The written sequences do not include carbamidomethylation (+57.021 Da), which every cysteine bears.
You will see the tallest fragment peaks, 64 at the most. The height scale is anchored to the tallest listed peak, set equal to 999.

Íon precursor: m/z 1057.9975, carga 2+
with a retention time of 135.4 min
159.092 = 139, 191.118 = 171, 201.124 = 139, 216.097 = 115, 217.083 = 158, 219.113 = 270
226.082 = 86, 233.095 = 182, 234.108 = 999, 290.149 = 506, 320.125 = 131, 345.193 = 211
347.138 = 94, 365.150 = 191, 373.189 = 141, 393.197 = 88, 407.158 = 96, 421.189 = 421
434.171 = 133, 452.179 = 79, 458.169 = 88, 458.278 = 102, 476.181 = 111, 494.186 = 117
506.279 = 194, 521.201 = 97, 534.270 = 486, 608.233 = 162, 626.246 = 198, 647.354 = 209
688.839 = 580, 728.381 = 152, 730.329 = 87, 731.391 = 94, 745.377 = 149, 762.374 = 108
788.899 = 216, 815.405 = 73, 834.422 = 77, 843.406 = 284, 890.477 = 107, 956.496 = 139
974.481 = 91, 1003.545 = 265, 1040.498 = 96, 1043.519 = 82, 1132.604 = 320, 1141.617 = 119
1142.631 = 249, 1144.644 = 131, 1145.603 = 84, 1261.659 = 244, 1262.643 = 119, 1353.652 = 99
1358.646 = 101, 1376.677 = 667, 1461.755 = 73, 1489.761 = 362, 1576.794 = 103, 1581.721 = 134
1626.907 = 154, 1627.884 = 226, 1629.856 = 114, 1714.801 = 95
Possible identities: {"AFAMIIDKLEEDISSSMTN": "near certain, 99%"}
Mods: none | Molecular formula: C90H147N21O33S2 | Calculated monoisotopic mass: 2113.9912 Da | Precursor error: -5.1 ppm | Share of listed intensity explained: 71% | Observed mass: 2113.980 Da | Residues the ladder does not order: A1-F2, T18-N19
Peak assignments:
191.118  a2+
201.124  internal IS
216.097  y2-H2O+
217.083  y2-NH3+
219.113  b2+
233.095  internal MT
234.108  y2+
290.149  b3+
320.125  internal SMT
347.138  y3-H2O+
365.150  y3+
393.197  a4+
407.158  internal SSMT
421.189  b4+
434.171  y4-H2O+
452.179  y4+
506.279  a5+
521.201  y5-H2O+
534.270  b5+
608.233  y6-H2O+
626.246  y6+
647.354  b6+
688.839  b12++
745.377  b13++
762.374  b7+
788.899  b14++
890.477  b8+
1003.545  b9+
1132.604  b10+
1261.659  b11+
1358.646  b12-H2O+
1376.677  b12+
1461.755  a13+
1489.761  b13+
1576.794  b14+
1581.721  y14+

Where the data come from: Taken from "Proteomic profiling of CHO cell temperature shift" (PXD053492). The biological source of the sample is Cricetulus griseus. Recorded for this sample: strain: CHO-K1 (monoclonal antibody producing); material: cells; medium: SFM-II; treatment: 37 °C (no shift). Protease used: trypsin. The measurements used Orbitrap Eclipse as the mass spectrometer and HCD for fragmentation.